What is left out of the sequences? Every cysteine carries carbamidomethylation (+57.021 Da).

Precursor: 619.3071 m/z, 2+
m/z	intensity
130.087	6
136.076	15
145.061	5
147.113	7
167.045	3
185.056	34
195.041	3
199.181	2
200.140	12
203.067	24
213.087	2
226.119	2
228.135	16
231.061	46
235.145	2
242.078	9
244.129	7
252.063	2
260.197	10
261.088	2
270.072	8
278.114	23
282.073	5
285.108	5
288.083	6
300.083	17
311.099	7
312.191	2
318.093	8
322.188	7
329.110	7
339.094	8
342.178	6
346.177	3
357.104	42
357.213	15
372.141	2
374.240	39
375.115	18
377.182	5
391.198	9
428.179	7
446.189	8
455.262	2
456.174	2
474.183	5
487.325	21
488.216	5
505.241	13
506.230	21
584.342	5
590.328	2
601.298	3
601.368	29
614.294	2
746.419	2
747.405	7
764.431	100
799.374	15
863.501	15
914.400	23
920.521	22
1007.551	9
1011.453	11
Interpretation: DDSGVYNINLK, probability 0.99
Modifications: none
Theoretical neutral mass: 1236.5986 Da
Error: +0.8 ppm
Intensity explained: 73%
Cleavages seen: 9 of 10
Protein match: Myosin-binding protein C, slow-type (Mybpc1, A0A571BEN1)
Residues the ladder does not order: none
Assigned peaks: 764.431 y6, 231.061 b2, 357.104 b4-H2O, 374.240 y3, 601.368 y5, 203.067 a2, 278.114 internal-YN, 920.521 y8, 487.325 y4, 375.115 b4, 300.083 b3-H2O, 228.135 internal-NI, 863.501 y7, 136.076 imm(Y), 357.213 y3-NH3, 505.241 internal-YNIN, 200.140 internal-NI-CO, 260.197 y2, 391.198 internal-YNI, 1007.551 y9, 318.093 b3, 446.189 a5, 147.113 y1, 244.129 internal-SGV, 747.405 y6-NH3, 342.178 internal-NIN, 130.087 y1-NH3, 474.183 b5, 145.061 internal-SG, 377.182 internal-VYN, 584.342 y5-NH3, 226.119 internal-SGV-H2O, 456.174 b5-H2O, 455.262 internal-NINL

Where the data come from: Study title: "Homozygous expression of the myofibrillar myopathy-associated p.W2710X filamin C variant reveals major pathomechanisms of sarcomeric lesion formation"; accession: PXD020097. Taxon: Mus musculus. Conditions of this sample: material: soleus muscle fiber sarcoplasm, laser-microdissected; extract: tryptic digest. Protease: trypsin. Mass spectrometer: Q Exactive.